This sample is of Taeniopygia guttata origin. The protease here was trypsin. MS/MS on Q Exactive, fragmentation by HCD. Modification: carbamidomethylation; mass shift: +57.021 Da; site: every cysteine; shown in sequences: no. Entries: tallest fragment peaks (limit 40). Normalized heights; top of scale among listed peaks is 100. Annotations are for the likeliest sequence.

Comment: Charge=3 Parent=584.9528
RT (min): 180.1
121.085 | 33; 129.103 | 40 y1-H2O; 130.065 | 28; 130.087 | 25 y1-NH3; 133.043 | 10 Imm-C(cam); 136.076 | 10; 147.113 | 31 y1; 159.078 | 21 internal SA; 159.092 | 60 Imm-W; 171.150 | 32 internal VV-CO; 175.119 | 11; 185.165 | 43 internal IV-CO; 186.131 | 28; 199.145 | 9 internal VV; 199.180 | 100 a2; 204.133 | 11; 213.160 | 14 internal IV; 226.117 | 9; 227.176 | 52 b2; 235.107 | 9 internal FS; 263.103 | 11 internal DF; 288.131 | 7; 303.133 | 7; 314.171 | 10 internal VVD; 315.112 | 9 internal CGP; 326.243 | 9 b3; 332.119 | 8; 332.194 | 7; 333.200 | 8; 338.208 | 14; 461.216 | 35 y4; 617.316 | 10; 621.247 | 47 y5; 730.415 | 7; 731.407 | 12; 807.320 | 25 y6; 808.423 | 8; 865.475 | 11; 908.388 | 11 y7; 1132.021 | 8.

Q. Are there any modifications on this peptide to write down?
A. The answer is no.

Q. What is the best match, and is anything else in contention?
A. LIVVDFSATWCGPCK
Posterior probability: 0.99